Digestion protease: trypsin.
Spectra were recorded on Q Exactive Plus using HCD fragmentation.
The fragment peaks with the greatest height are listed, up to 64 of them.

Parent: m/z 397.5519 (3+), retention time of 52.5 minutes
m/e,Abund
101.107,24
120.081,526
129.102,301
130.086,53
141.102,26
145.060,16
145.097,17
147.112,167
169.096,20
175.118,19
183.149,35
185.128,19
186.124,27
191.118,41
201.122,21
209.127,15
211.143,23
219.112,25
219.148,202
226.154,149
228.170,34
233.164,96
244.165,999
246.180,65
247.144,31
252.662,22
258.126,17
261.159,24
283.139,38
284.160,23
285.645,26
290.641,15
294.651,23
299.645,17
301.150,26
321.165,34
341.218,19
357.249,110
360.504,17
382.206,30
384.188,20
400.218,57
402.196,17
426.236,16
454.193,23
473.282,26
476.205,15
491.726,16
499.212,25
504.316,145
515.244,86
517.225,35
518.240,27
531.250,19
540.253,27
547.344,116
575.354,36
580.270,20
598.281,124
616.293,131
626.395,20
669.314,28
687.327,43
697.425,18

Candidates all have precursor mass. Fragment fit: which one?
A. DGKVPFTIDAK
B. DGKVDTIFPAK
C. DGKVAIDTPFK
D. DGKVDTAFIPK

Select D (DGKVDTAFIPK). For the b and y ions, the match counts are 3 for A, 7 for B, 3 for C and 12 for D.

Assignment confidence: secure
Interpreted peaks: y1 = 147.112, y2 = 244.165, y3 = 357.249, y4 = 504.316, y4++ = 252.662, y5 = 575.354, b3 = 301.150, b4 = 400.218, b5 = 515.244, b5++ = 258.126, b6 = 616.293, b7 = 687.327, y1-H2O = 129.102, y1-NH3 = 130.086, y2-H2O = 226.154, b3-H2O = 283.139, b4-H2O = 382.206, b6-H2O = 598.281, b6-H2O++ = 299.645, b7-H2O = 669.314, a2 = 145.060, internal IP-CO = 183.149, internal GK = 186.124, internal AF-CO = 191.118, internal IP = 211.143, internal AF = 219.112, internal KV = 228.170, internal FI-CO = 233.164, internal FI = 261.159, imm K = 101.107, imm F = 120.081